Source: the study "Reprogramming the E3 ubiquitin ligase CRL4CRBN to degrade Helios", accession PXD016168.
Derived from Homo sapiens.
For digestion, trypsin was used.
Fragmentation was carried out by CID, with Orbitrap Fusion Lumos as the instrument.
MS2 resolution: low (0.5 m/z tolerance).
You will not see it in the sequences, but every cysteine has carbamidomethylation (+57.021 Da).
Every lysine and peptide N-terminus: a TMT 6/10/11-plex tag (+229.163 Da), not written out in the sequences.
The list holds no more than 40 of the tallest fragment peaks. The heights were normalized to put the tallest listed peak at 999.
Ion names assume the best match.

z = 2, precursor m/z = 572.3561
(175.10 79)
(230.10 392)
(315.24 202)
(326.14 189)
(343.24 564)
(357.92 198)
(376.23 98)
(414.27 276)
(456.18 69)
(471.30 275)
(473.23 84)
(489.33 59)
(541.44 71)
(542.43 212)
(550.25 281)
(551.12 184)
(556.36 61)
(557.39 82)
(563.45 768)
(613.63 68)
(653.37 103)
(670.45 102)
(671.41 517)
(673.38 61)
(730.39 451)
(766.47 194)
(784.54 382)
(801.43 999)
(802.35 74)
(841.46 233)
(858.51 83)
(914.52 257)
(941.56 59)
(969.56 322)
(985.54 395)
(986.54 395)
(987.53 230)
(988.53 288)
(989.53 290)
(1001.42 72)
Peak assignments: 175.10 -> y1; 315.24 -> a1; 343.24 -> b1; 414.27 -> b2; 456.18 -> y4-NH3; 471.30 -> b3; 473.23 -> y4; 556.36 -> y5-H2O; 563.45 -> prec-H2O++; 653.37 -> b5-H2O; 671.41 -> b5; 673.38 -> y6; 730.39 -> y7; 766.47 -> b6-H2O; 784.54 -> b6; 801.43 -> y8; 802.35 -> y8 iso1; 841.46 -> b7; 941.56 -> a8; 969.56 -> b8
Possible identities:
* LAGVTLGQR | 99%
Modifications: only the fixed ones; Theoretical neutral mass: 1142.6974 Da; Share of listed intensity explained: 59%; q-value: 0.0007; Protein: DNA (cytosine-5)-methyltransferase 1 (DNMT1, P26358); Location: 587-595; Taxon: Homo sapiens; Order not shown by the fragments: V4-T5